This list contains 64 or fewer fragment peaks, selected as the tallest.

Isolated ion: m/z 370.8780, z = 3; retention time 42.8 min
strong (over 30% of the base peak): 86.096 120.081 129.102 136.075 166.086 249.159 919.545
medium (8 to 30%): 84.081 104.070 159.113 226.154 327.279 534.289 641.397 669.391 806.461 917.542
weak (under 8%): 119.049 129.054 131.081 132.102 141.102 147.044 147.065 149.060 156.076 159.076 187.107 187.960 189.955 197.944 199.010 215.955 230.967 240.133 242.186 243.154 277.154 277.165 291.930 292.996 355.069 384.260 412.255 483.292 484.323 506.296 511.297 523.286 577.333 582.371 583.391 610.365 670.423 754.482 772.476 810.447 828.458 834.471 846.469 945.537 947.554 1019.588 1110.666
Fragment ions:
* 166.086 = y1
* 577.333 = y5
* 834.471 = y7
* 947.554 = y8
* 277.154 = b2
* 534.289 = b4
* 846.469 = b7
* 945.537 = b8
* 828.458 = b7-H2O
* 249.159 = a2
* 506.296 = a4
* 917.542 = a8
* 159.113 = SV-CO internal
* 187.107 = SV internal
* 226.154 = PK internal
* 242.186 = IK internal
* 412.255 = PKSV internal
* 483.292 = KEPK internal
* 84.081 = K-NH3 immonium
* 86.096 = L/I immonium
* 120.081 = F immonium
* 136.075 = Y immonium
Assignment: YIKEPKSVF
Certainty: secure
Other contenders: none found
Modified residues: none | Calculated mass: 1109.6121 Da | Precursor mass error: +0.1 ppm | Bonds covered: 5 of 8 | Protein's organism: Homo sapiens

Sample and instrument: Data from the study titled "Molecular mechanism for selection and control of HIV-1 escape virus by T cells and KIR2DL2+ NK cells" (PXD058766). Organisms in this study: Homo sapiens and Human immunodeficiency virus 1. No protease digestion was performed before the peptides were measured. Source instrument: Q Exactive HF.